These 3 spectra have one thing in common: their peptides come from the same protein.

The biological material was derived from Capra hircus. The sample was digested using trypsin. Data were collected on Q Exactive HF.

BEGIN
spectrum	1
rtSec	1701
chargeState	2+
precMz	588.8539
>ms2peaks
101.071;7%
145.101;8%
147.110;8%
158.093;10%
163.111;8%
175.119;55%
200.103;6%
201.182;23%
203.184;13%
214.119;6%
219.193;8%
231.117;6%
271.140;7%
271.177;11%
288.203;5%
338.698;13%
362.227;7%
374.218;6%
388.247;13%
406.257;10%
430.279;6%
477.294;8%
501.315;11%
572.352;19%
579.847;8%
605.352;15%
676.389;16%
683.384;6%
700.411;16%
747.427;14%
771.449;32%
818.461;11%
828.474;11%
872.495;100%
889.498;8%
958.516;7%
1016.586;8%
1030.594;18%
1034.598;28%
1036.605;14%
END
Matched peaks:
* 175.12 = y1+ +R
* 288.20 = y2+ +L
* 430.28 = y4+ +AA
* 501.32 = y5+ +A
* 572.35 = y6+ +A
* 700.41 = y7+ +Q
* 771.45 = y8+ +A
* 406.26 = b1+ +(+304.21)-T
* 477.29 = b2+ +A
* 605.35 = b3+ +Q
* 676.39 = b4+ +A
* 747.43 = b5+ +A
* 818.46 = b6+ +A
* 889.50 = b7+ +A
* 158.09 = y1-NH3+
* 271.18 = y2-NH3+
* 683.38 = y7-NH3+
* 872.50 = b7-NH3+
* 579.85 = prec-H2O++
* 200.10 = int. AQ
* 214.12 = int. AAA
* 271.14 = int. AQA
* 101.07 = imm Q
Interpretation: (+304.21)-TAQAAAALR
Chance of being right: 99%

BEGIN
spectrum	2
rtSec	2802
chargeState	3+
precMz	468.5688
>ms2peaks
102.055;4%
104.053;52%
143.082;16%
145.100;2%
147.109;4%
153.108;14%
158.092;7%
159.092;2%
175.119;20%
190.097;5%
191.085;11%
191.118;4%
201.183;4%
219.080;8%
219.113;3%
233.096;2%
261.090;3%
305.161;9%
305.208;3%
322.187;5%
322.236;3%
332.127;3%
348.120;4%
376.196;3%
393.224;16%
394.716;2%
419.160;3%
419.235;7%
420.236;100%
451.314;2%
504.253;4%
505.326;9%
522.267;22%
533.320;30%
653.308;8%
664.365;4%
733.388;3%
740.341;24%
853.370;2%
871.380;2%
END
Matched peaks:
* 175.12 = y1+ +R
* 322.19 = y2+ +F
* 393.22 = y3+ +A
* 522.27 = y4+ +E
* 653.31 = y5+ +M
* 740.34 = y6+ +S
* 871.38 = y7+ +M
* 420.24 = b1+ +(+304.21)-D
* 533.32 = b2+ +L
* 664.37 = b3+ +M
* 158.09 = y1-NH3+
* 305.16 = y2-NH3+
* 376.20 = y3-NH3+
* 504.25 = y4-H2O+
* 853.37 = y7-H2O+
* 733.39 = b4-H2O+
* 505.33 = a2+
* 191.09 = int. MS-CO
* 191.12 = int. AF-CO
* 219.08 = int. MS
* 219.11 = int. AF
* 233.10 = int. ME-CO
* 261.09 = int. ME
* 332.13 = int. MEA
* 348.12 = int. SME
* 419.16 = int. SMEA
* 102.06 = imm E
* 104.05 = imm M
Interpretation: (+304.21)-DLMSMEAFR
Chance of being right: 99%

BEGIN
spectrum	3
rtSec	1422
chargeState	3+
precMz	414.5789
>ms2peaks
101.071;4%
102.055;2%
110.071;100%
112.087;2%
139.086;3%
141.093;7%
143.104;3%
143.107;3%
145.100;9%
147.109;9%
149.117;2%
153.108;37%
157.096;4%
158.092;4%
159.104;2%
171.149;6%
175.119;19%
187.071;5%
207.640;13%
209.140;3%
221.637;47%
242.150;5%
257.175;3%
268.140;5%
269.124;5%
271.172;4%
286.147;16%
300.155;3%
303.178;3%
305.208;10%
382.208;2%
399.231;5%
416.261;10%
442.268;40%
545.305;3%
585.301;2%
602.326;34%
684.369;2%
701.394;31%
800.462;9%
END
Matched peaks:
* 175.12 = y1+ +R
* 303.18 = y2+ +Q
* 416.26 = y3+ +I
* 545.31 = y4+ +E
* 602.33 = y5+ +G
* 701.39 = y6+ +V
* 800.46 = y7+ +V
* 442.27 = b1+ +(+304.21)-H
* 221.64 = b1++
* 271.17 = b2++ +V
* 158.09 = y1-NH3+
* 399.23 = y3-NH3+
* 585.30 = y5-NH3+
* 684.37 = y6-NH3+
* 157.10 = int. VG
* 187.07 = int. GE
* 242.15 = int. IQ
* 300.16 = int. GEI
* 101.07 = imm Q
* 102.06 = imm E
* 110.07 = imm H
* 112.09 = imm R-NH3
Interpretation: (+304.21)-HVVGEIQR
Chance of being right: 99%

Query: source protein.
Galactokinase (GALK1, A0A8C2RBT0).

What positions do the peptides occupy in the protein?
DLMSMEAFR (307-315), HVVGEIQR (319-326), TAQAAAALR (327-335).

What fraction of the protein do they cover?
Of 431 residues, they cover 26 (6%).